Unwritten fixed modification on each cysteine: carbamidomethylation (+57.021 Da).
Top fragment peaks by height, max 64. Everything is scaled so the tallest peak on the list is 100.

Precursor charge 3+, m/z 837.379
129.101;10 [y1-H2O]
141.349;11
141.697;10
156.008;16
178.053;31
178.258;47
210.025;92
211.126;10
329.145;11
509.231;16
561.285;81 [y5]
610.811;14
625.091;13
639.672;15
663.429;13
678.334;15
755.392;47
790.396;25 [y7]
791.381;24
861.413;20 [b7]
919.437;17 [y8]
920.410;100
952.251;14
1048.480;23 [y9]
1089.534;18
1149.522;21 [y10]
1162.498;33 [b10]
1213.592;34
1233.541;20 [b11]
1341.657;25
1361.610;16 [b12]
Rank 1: KPFMLDEEGDAQTEETQPSETK
P(correct): 90%
Other possibilities: none close
PTMs: none | Theoretical neutral mass: 2509.1166 Da | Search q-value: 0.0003 | From protein: Eukaryotic translation initiation factor 2 subunit 2 (Eif2s2, Q99L45) | Protein positions: 21-42 | Organism: Mus musculus | Neutral mass: 2509.115 Da

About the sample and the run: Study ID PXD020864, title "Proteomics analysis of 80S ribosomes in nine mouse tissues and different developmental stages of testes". Sample origin: Mus musculus. Proteins were digested with trypsin. How were the spectra acquired? On Orbitrap Fusion Lumos, using HCD.